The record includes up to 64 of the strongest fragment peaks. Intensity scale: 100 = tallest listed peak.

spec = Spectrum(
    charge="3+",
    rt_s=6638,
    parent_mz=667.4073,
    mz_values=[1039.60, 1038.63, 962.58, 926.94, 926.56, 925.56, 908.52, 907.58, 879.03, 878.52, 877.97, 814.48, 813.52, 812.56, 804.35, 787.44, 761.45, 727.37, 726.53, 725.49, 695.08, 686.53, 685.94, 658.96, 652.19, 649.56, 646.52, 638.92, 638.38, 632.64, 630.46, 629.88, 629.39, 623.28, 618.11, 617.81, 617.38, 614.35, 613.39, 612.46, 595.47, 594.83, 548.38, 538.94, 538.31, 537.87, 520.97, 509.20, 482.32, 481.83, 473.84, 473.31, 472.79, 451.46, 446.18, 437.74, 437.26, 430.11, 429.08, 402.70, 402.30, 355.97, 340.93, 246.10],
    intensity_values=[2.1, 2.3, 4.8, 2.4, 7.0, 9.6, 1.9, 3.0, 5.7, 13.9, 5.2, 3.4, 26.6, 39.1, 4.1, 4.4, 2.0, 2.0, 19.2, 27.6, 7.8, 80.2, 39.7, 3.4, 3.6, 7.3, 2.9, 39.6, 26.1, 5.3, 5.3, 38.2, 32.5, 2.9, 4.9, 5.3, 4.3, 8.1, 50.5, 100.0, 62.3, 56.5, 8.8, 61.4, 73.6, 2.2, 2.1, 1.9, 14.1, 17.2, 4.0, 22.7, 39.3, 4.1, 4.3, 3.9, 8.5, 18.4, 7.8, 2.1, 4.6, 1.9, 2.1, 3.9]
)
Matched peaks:
- y(6), 612.46
- b(8)(2+), 538.31
- b(9)(2+), 594.83
- y(6) M+1, 613.39
- b(11)-H2O(2+), 685.94
- y(8), 812.56
- b(10)-H2O(2+), 629.39
- y(7), 725.49
- y(8) M+1, 813.52
- b(10)(2+), 638.38
- b(2)-H2O, 473.31
- b(7)(2+), 481.83
- b(15)(2+), 878.52
- y(9), 925.56
- b(11)(2+), 695.08
- y(9) M+1, 926.56
- b(7), 962.58
- y(4), 402.30
- y(2), 246.10
- y(10), 1038.63
Top hit: [TMTpro]-SVAEISALLSIPLGVAR, 99%
Mods: a TMTpro tag on the N-terminus; Molecular formula: C84[13C]7H159N21[15N]2O26; Share of listed intensity explained: 52%; Bonds covered: 7 of 16; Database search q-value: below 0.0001

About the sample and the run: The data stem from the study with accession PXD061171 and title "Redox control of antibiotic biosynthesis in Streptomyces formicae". Source species: Streptomyces formicae. Recorded for this sample: material: whole-cell biomass; medium: SFM agar; time: 5 days growth. Cleavage enzyme: trypsin. Mass spectrometer Orbitrap Eclipse, fragmentation CID. Fragment tolerance: 0.5 m/z.